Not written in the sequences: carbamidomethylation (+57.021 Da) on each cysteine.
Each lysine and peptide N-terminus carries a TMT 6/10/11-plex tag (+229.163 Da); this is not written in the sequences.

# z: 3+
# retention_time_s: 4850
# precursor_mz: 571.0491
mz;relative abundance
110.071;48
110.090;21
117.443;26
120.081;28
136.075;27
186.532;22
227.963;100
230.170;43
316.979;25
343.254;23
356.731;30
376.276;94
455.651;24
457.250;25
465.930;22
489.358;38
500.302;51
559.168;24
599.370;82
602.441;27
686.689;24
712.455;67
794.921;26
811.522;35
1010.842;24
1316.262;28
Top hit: AAQVIVVQALIK - very strong
Elemental formula: C74[13C]8H145N17[15N]2O19
Matched intensity: 44%
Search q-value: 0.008
Neutral mass: 1710.125 Da
Order not shown by the fragments: A1-Q3, V7-A9
Assigned peaks:
y1: 376.28
b4: 599.37
b5: 712.46
b3: 500.30
tag ion: 230.17
y2: 489.36
b6: 811.52
y3: 602.44

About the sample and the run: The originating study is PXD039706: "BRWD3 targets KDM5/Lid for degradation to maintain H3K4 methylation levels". The specimen is from Drosophila melanogaster. Sample details: material: embryos; time: 18-24 h after egg laying; extract: anti-HA immunoprecipitation; mixed conditions: BRWD3-HA IP and Oregon-R control IP, 3 replicates each. Cleaved with trypsin. Note that the data were acquired on Orbitrap Fusion with HCD fragmentation.